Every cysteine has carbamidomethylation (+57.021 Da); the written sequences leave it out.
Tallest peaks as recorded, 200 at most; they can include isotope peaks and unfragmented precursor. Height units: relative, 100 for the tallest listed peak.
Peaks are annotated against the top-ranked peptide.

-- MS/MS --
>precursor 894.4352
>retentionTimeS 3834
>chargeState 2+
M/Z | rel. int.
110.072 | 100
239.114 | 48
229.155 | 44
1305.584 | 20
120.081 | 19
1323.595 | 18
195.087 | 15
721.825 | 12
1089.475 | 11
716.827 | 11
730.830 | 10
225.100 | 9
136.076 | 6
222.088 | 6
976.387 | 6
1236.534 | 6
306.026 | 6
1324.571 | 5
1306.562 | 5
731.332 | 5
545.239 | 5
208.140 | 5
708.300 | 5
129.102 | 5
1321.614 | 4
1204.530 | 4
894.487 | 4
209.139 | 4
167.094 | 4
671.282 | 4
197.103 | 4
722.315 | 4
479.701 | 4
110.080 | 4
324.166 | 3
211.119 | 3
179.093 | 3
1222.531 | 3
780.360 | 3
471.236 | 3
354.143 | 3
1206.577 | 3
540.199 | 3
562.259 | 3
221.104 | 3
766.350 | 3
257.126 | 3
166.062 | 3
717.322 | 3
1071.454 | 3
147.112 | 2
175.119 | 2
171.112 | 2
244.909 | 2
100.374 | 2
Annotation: 110.07 Imm-H, 120.08 Imm-F, 136.08 Imm-Y, 197.10 internal SH-CO, 211.12 a2, 221.10 b2-H2O, 225.10 internal SH, 229.16 y2, 239.11 b2, 324.17 internal SHV, 354.14 b3, 471.24 internal FSHV, 479.70 b9-H2O^2, 540.20 b5, 545.24 b10^2, 708.30 b7-H2O, 721.83 b13-H2O^2, 722.32 b13-NH3^2, 730.83 b13^2, 731.33 b13^2+i, 780.36 b14^2, 976.39 b9, 1071.45 b10-H2O, 1089.48 b10, 1236.53 b11, 1305.58 b12-H2O, 1306.56 b12-NH3, 1323.60 b12
Proposed peptide: THN[Deamidated]GESVSYLFSHVPL (confidence 0.99)
PTMs: deamidation on N3; Formula: C81H118N20O26; Monoisotopic mass: 1786.8526 Da; Observed mass: 1786.856 Da

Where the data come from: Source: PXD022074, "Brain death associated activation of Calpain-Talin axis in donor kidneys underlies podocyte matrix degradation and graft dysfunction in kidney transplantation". This sample is of Homo sapiens origin. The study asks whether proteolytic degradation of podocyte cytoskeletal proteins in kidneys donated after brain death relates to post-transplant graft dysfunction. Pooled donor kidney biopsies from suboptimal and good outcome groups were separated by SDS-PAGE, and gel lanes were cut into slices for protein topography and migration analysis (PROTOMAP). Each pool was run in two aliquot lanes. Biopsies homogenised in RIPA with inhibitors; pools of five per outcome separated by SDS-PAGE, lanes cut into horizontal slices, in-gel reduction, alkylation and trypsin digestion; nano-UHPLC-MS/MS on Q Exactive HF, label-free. The sample: run type: fraction series; material: kidney cortex biopsy, pooled; fraction: gel slice 16. Protease used: trypsin. Data acquired on Q Exactive HF.